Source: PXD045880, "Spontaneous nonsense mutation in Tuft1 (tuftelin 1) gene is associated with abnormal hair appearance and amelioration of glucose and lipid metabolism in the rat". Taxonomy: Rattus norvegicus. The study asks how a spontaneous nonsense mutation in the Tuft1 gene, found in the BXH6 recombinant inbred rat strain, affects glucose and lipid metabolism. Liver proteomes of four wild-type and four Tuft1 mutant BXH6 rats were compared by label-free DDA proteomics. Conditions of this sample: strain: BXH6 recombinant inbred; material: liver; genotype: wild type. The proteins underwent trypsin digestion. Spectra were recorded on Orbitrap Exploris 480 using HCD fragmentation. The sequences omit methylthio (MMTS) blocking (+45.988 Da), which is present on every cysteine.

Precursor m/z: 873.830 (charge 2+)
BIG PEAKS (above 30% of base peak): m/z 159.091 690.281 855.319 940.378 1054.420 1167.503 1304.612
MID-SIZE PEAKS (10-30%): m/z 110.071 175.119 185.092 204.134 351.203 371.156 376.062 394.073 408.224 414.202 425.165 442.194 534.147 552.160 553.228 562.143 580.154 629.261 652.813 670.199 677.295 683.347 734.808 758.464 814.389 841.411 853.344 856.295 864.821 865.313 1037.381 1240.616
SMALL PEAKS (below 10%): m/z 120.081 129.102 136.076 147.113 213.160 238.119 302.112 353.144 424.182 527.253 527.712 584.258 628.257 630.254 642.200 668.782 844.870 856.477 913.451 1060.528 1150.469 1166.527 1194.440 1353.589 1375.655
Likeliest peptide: ECDWLNSYHQTCR - 99%
Elemental formula: C71H103N21O23S4; Theoretical neutral mass: 1745.6419 Da; Matched intensity: 51%; Cleavages seen: 10 of 12; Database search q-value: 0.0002; Source protein: Xaa-Pro aminopeptidase 1 (Xpnpep1, O54975); Precursor neutral mass: 1745.645 Da
Assigned peaks:
- 110.071: Imm-H
- 136.076: Imm-Y
- 159.091: Imm-W
- 175.119: y1
- 302.112: int. DW
- 376.062: b3-H2O
- 394.073: b3
- 425.165: y3
- 527.712: y8 2+
- 552.160: a4
- 553.228: y4
- 562.143: b4-H2O
- 580.154: b4
- 584.258: y9 2+
- 668.782: y10-NH3 2+
- 677.295: y10 2+
- 690.281: y5
- 734.808: y11 2+
- 853.344: y6
- 864.821: prec-H2O 2+
- 865.313: prec-NH3 2+
- 940.378: y7
- 1054.420: y8
- 1150.469: y9-NH3
- 1167.503: y9
- 1194.440: b9
- 1353.589: y10